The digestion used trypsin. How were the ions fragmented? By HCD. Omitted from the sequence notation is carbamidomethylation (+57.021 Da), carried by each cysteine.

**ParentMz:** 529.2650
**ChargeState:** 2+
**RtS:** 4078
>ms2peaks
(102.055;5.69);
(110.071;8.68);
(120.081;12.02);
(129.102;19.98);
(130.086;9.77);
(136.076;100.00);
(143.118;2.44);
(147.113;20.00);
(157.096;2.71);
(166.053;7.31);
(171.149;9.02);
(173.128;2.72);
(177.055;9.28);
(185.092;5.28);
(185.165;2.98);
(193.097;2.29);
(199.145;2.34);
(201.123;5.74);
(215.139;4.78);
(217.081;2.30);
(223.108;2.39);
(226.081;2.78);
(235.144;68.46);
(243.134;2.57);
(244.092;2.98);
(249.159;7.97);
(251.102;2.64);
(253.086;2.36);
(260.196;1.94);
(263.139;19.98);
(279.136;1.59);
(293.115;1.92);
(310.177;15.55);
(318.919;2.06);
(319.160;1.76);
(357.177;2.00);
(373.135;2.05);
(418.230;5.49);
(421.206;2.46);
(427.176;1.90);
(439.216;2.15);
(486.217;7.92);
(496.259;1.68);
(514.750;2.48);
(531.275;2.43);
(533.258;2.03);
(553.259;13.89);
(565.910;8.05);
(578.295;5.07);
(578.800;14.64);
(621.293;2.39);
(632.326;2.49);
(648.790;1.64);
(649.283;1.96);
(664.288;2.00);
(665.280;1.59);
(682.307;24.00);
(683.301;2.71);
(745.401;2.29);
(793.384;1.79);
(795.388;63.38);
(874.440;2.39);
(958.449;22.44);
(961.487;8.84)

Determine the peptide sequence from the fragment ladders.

Precursor neutral mass is 1056.515 Da (m/z 529.2650, charge state 2+).

With water plus a proton (19.018) as the starting point, the y ladder from the C-terminus reads:
y1 147.113: +128.095 = K
y2 310.177: +163.064 = Y
y3 439.216: +129.039 = E
y4 553.259: +114.043 = N
y5 682.307: +129.048 = maybe E
y6 795.388: +113.081 = L/I
y7 958.449: +163.061 = Y
Between the last y ion and the whole peptide (MH+): 99.07 = V

Partial sequence: VYL[gap 129.048]NEYK. Mass does not tell L from I, so L stands for either.

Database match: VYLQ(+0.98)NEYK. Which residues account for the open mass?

Gap 129.048 -> Q(+0.98) (129.043)
Calculated mass 1056.513 Da; observed 1056.515 Da.

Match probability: 95%
Matched peaks:
* 147.11 = y1
* 310.18 = y2
* 439.22 = y3
* 553.26 = y4
* 682.31 = y5
* 795.39 = y6
* 958.45 = y7
* 263.14 = b2
* 129.10 = y1-H2O
* 130.09 = y1-NH3
* 421.21 = y3-H2O
* 664.29 = y5-H2O
* 665.28 = y5-NH3
* 235.14 = a2
* 215.14 = int. LQ(+0.98)-CO
* 243.13 = int. LQ(+0.98)
* 244.09 = int. Q(+0.98)N
* 293.12 = int. EY
* 357.18 = int. LQ(+0.98)N
* 373.14 = int. Q(+0.98)NE
* 486.22 = int. LQ(+0.98)NE
* 102.06 = Imm-E
* 136.08 = Imm-Y